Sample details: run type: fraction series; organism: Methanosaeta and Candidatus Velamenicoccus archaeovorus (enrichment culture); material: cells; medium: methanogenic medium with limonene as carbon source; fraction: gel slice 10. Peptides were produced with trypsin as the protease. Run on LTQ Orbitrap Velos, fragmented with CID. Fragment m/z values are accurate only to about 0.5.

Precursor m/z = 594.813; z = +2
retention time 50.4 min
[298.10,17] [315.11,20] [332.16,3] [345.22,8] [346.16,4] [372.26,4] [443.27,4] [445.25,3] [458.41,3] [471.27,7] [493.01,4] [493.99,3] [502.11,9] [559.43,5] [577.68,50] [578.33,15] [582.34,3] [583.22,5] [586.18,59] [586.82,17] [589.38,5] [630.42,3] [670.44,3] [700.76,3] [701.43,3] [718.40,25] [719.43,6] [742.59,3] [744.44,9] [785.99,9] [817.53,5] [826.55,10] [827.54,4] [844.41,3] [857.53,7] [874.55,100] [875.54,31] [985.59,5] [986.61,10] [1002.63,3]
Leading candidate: WQGVEMIAVR (0.99)
Mods: none | Elemental formula: C53H85N15O14S | Matched intensity: 72% | Measured neutral mass: 1187.611 Da | Order not shown by the fragments: A8-R10
Marked peaks:
| m/z | ion |
|---|---|
| 298.10 | b2-NH3 |
| 315.11 | b2 |
| 345.22 | y3 |
| 372.26 | b3 |
| 443.27 | a4 |
| 458.41 | y4 |
| 471.27 | b4 |
| 502.11 | y9²⁺ |
| 582.34 | b5-H2O |
| 583.22 | b5-NH3 |
| 586.18 | p-H2O²⁺ |
| 589.38 | y5 |
| 701.43 | y6-NH3 |
| 718.40 | y6 |
| 719.43 | y6 iso1 |
| 817.53 | y7 |
| 826.55 | b7-H2O |
| 844.41 | b7 |
| 857.53 | y8-NH3 |
| 874.55 | y8 |
| 875.54 | y8 iso1 |
| 985.59 | y9-NH3 |
| 986.61 | a9 |
| 1002.63 | y9 |